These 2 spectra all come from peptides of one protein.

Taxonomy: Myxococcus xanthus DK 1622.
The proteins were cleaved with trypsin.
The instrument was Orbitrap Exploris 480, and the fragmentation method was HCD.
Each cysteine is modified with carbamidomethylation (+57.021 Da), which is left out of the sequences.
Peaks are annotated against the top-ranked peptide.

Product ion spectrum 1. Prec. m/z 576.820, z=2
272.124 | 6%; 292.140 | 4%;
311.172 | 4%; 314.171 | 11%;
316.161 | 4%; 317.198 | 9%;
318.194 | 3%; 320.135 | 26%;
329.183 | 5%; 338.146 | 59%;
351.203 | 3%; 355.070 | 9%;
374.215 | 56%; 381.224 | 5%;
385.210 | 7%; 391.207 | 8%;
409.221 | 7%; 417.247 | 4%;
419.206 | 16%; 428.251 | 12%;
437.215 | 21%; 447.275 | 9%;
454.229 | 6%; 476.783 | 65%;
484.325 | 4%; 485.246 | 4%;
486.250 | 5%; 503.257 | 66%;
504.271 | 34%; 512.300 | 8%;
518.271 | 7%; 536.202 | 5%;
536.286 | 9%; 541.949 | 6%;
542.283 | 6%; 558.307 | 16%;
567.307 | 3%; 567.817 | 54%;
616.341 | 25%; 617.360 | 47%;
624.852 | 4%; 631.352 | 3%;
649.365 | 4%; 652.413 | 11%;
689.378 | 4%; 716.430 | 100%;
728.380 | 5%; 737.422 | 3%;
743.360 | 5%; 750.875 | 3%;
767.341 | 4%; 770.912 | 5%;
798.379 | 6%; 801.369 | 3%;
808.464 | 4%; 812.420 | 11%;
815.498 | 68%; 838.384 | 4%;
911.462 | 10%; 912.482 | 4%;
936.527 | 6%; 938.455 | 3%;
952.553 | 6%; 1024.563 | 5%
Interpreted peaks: y3 (417.25), y4 (504.27), y5 (617.36), y6 (716.43), y7 (815.50), y8 (952.55), y8++ (476.78), y9++ (512.30), b3 (338.15), b4 (437.22), b5 (536.29), b6 (649.37), b3-H2O (320.14), b4-H2O (419.21), b5-H2O (518.27), b6-H2O (631.35), a4 (409.22), p-H2O++ (567.82)
Suggested sequence: EAHVVLSLER 99%

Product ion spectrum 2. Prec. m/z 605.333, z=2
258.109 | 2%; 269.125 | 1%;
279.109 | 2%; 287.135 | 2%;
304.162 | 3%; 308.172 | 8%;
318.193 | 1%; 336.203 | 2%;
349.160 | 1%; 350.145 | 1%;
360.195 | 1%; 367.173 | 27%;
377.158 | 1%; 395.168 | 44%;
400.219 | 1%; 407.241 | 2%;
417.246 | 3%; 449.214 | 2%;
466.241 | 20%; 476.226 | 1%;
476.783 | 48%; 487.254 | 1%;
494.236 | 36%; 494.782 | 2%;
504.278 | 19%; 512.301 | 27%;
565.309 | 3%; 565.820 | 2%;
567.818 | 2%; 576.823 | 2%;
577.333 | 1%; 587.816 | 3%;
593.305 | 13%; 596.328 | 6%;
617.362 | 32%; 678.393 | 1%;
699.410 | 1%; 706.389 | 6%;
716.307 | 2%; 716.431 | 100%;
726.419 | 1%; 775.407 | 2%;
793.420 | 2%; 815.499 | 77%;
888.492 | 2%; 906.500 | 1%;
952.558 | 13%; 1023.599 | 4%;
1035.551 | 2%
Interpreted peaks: y2 (304.16), y3 (417.25), y4 (504.28), y5 (617.36), y6 (716.43), y7 (815.50), y8 (952.56), y8++ (476.78), y9 (1023.60), y9++ (512.30), y10++ (576.82), b3 (258.11), b4 (395.17), b5 (494.24), b6 (593.31), b7 (706.39), b8 (793.42), b9 (906.50), b10 (1035.55), y2-NH3 (287.14), y3-NH3 (400.22), y4-NH3 (487.25), y6-NH3 (699.41), y10-H2O++ (567.82), b4-H2O (377.16), b5-H2O (476.23), b8-H2O (775.41), b9-H2O (888.49), a4 (367.17), a5 (466.24), a6 (565.31), a7 (678.39), p-H2O++ (596.33), int AHV (308.17), int HVV (336.20), int AHVV (407.24)
Suggested sequence: GEAHVVLSLER 99%

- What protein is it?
  Ribosome hibernation promoting factor (yfiA, Q1DDE8).

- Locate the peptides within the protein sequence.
  GEAHVVLSLER (35-45), EAHVVLSLER (36-45).

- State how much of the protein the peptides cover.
  11 of its 221 residues (5%).